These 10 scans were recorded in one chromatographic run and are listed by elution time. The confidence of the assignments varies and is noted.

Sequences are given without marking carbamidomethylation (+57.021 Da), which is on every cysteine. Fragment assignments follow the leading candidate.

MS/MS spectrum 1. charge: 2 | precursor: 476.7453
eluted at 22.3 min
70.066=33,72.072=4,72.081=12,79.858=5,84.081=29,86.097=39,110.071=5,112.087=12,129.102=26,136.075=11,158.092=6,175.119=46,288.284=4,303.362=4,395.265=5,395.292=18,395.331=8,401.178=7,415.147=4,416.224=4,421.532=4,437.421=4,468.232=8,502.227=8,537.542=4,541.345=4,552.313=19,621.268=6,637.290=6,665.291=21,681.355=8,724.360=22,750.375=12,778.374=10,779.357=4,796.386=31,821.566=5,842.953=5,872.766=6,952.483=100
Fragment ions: y1 +R at 175.119, y4 +TYL at 552.313, y5 +E at 681.355, y6 +D at 796.386, b3 +RDE at 401.178, b4 +T at 502.227, b5 +Y at 665.291, b6 +L at 778.374, y1-17 at 158.092, y6-17 at 779.357, a5 at 637.290, a6 at 750.375, precursor-17^2 at 468.232, precursor at 952.483, L/I immonium at 86.097, R-17 immonium at 112.087, Y immonium at 136.075
Top hit: RDETYLR - 0.99
Precursor error: -1.4 ppm
Intensity explained: 61%
Residues whose order the peaks leave open: none

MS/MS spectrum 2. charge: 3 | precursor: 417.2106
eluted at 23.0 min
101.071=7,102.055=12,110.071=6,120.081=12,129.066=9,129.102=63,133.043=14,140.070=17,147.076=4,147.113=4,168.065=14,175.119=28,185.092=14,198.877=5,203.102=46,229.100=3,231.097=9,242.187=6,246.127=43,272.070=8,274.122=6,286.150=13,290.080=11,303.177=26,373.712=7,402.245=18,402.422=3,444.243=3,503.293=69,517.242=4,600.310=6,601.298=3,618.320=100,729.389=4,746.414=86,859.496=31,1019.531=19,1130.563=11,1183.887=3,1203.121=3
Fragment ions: y1 +R at 175.119, y2 +Q at 303.177, y3 +V at 402.245, y4 +T at 503.293, y5 +D at 618.320, y6 +K at 746.414, y6^2 at 373.712, y7 +L at 859.496, y8 +C at 1019.531, b2 +TE at 231.097, y2-17 at 286.150, y5-18 at 600.310, y5-17 at 601.298, y6-17 at 729.389, y9-18 at 1130.563, a2 at 203.102, int LK at 242.187, int CL-28 at 246.127, int EC-18 at 272.070, int CL at 274.122, int EC at 290.080, int KDTV at 444.243, int CLKD at 517.242, Q immonium at 101.071, E immonium at 102.055, C(cam) immonium at 133.043
Top hit: TECLKDTVQR - 0.99
Precursor error: -2.6 ppm
Intensity explained: 79%
Residues whose order the peaks leave open: T1-E2

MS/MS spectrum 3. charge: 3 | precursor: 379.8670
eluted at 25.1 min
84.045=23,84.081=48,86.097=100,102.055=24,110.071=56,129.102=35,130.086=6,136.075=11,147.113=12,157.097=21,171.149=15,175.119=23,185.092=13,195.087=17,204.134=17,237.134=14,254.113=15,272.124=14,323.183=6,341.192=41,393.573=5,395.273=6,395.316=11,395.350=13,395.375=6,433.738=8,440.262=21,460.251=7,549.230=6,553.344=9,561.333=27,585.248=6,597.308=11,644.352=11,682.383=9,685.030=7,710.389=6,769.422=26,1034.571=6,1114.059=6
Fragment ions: y1 +K at 147.113, y2 +G at 204.134, y3 +H at 341.192, y4 +V at 440.262, y5 +L at 553.344, y6 +E at 682.383, y7 +S at 769.422, y8^2 +P at 433.738, b2 +PS at 185.092, b3 +S at 272.124, b6 +PSE at 585.248, y1-18 at 129.102, y1-17 at 130.086, y3-18 at 323.183, b3-18 at 254.113, a2 at 157.097, int HG at 195.087, int VH at 237.134, E-18 immonium at 84.045, K-17 immonium at 84.081, L/I immonium at 86.097, E immonium at 102.055, H immonium at 110.071
Top hit: PSSPSELVHGK - 0.99
Precursor error: -3.0 ppm
Intensity explained: 75%
Residues whose order the peaks leave open: P1-S2

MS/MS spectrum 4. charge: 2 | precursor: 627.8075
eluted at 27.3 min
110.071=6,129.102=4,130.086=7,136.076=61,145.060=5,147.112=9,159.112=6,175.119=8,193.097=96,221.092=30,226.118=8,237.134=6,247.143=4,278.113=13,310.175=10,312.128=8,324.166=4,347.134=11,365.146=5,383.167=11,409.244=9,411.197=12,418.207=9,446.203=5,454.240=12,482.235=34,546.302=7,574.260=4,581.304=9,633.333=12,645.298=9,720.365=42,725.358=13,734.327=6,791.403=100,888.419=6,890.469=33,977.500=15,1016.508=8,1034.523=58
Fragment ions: y1 +K at 147.112, y2 +Y at 310.175, y3 +V at 409.244, y4 +H at 546.302, y5 +S at 633.333, y6 +S at 720.365, y7 +A at 791.403, y8 +V at 890.469, y9 +S at 977.500, y10 +G at 1034.523, b2 +GY at 221.092, b3 +G at 278.113, b4 +S at 365.146, y1-18 at 129.102, y1-17 at 130.086, y10-18 at 1016.508, b4-18 at 347.134, b5-18 at 446.203, a2 at 193.097, int GS at 145.060, int HV at 237.134, int SSH at 312.128, int SHV at 324.166, int ASSH at 383.167, int SSHV at 411.197, H immonium at 110.071, Y immonium at 136.076
Top hit: GYGSVASSHVYK - 0.99
Precursor error: -2.9 ppm
Intensity explained: 82%
Residues whose order the peaks leave open: G1-Y2

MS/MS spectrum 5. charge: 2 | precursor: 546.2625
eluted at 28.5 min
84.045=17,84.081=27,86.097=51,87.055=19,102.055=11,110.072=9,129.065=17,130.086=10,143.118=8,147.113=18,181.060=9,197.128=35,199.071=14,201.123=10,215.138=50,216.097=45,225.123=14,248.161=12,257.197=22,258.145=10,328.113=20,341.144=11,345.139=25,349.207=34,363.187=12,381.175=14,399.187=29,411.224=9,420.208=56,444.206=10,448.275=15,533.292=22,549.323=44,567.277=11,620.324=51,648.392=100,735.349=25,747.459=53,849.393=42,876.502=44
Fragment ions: y1 +K at 147.113, y3 +SE at 363.187, y4 +G at 420.208, y5 +L at 533.292, y6 +S at 620.324, y7 +D at 735.349, y8 +N at 849.393, y1-17 at 130.086, y2-18 at 258.145, b2-18 at 225.123, a1 at 102.055, a2 at 215.138, E-18 immonium at 84.045, K-17 immonium at 84.081, L/I immonium at 86.097, N immonium at 87.055
Top hit: ELNDSLGSEK - 0.99
Precursor error: -3.5 ppm
Intensity explained: 42%
Residues whose order the peaks leave open: E1-L2, S8-E9
Looks chimeric with: TNEVVTVTTK, 2+, precursor 546.30. Ions: b2 at 216.097, y2 at 248.161, b3 at 345.139, y3 at 349.207, b4 at 444.206, y4 at 448.275, y5 at 549.323, y6 at 648.392, y7 at 747.459, y8 at 876.502

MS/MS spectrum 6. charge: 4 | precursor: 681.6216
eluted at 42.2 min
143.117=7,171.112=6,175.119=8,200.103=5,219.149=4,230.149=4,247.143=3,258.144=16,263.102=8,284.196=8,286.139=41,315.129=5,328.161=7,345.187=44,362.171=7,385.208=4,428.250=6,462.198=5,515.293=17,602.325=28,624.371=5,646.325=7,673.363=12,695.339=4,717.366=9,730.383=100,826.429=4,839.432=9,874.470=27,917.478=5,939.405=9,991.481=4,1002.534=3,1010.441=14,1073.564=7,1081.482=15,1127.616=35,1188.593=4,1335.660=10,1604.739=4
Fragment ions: y1 +R at 175.119, y5 at 646.325, y6 +A at 717.366, y8 +TV at 917.478, y10 +PL at 1127.616, b4 at 428.250, b6 +PV at 624.371, b8 +SD at 826.429
Top hit: KVEAPVSDTQAGLATKPLTVASQQQR - 0.90
Precursor error: -1.5 ppm
Intensity explained: 15%
Residues whose order the peaks leave open: K1-A4, P5-V6, S7-D8, T9-K16, P17-L18, T19-V20, S22-Q25

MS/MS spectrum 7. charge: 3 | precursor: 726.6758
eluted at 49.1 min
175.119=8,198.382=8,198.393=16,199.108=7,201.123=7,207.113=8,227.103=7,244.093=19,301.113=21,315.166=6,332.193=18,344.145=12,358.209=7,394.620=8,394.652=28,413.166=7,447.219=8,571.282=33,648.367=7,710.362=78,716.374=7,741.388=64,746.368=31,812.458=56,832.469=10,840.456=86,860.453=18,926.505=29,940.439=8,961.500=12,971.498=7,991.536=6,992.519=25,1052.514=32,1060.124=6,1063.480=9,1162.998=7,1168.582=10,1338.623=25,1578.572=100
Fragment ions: y3 +NAK at 332.193, y7 at 746.368, b5 at 571.282, b7 +IG at 741.388, b8 +V at 840.456, b9 +M at 971.498, y2-17 at 201.123, y3-17 at 315.166, a8 at 812.458
Top hit: RLEGDIGVMQADM[Oxidation]DDAINAK - 0.65; alternatively RLEGDIGVM[Oxidation]QADMDDAINAK - 0.25
The site of the modification is ambiguous.

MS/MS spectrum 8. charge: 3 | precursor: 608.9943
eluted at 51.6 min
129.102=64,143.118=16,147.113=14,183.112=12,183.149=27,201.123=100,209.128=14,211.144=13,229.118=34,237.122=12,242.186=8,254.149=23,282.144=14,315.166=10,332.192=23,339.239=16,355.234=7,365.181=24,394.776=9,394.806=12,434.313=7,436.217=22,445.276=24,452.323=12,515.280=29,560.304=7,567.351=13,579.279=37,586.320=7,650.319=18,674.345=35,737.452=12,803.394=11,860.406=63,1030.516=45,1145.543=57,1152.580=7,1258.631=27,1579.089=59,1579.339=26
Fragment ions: y1 +K at 147.113, y3 +NA at 332.192, y4 +L at 445.276, y5 +D at 560.304, y6 +N at 674.345, y7 +E at 803.394, y8 +G at 860.406, y10 +GL at 1030.516, y11 +D at 1145.543, y12 +L at 1258.631, b2 +VE at 229.118, b5 +PLK at 567.351, y1-18 at 129.102, y3-17 at 315.166, a2 at 201.123, int PL-28 at 183.149, int PL at 211.144, int LK at 242.186, int PLK at 339.239, int PLKL at 452.323
Top hit: VEPLKLDGLGENDLNAK - 0.99
Precursor error: -1.0 ppm
Intensity explained: 62%
Residues whose order the peaks leave open: V1-E2, P3-K5, G8-L9, N15-A16

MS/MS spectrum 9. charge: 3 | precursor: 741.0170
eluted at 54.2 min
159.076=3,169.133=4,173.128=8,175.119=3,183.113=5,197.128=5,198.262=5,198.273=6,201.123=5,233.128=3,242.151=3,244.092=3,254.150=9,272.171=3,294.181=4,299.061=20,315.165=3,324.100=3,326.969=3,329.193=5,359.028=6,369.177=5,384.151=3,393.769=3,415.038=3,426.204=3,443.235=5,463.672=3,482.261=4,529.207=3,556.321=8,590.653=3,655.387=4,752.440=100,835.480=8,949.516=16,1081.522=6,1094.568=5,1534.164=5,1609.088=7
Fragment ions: y1 +R at 175.119, y2 +P at 272.171, y3 +G at 329.193, y4 +N at 443.235, y5 +L at 556.321, y6 +V at 655.387, y7 +P at 752.440, b2 +LS at 201.123, y8-64 at 835.480, y9-64 at 949.516, b2-18 at 183.113, b3-18 at 254.150, a2 at 173.128, int SA at 159.076, int PV-28 at 169.133, int PV at 197.128, int LQ at 242.151, int AGD at 244.092, int YC at 324.100
Top hit: LSAGDAEYCLQNM[Oxidation]PVLNGPR - 0.90
Precursor error: -0.5 ppm
Intensity explained: 66%
Residues whose order the peaks leave open: L1-S2, A3-M13

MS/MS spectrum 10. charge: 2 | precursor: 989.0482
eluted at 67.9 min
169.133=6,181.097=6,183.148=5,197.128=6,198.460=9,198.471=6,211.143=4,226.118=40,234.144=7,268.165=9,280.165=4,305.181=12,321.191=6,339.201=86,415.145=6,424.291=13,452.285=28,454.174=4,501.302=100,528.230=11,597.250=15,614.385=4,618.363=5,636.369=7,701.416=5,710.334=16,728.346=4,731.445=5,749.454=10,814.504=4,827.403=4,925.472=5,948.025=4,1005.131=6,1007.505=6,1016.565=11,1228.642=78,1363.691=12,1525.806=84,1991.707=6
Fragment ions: y2 +SK at 234.144, y3 +A at 305.181, y5 +PV at 501.302, y6 +I at 614.385, y7 +S at 701.416, y8 +L at 814.504, y10 +SD at 1016.565, y12 +PD at 1228.642, y15 +PTV at 1525.806, b2 +IP at 211.143, b3 +Q at 339.201, b4 +L at 452.285, b7 +PTV at 749.454, b3-18 at 321.191, b7-18 at 731.445, a2 at 183.148, a4 at 424.291, int VP-28 at 169.133, int VP at 197.128, int PQ at 226.118, int PVA at 268.165, int PDSD at 415.145, int PDSDL at 528.230, int PQLPTV at 636.369
Top hit: IPQLPTVPDSDLSIPVASK - 0.99
Precursor error: -0.6 ppm
Intensity explained: 83%
Residues whose order the peaks leave open: I1-P2, P5-V7, P8-D9, S10-D11, P15-V16, S18-K19

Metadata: Organism of origin: Schistosoma mansoni. Experimental condition: material: esophageal fragment of adult worm; time: adult, 45 days after mouse infection. For digestion, trypsin was used. Instrument used: Q Exactive HF.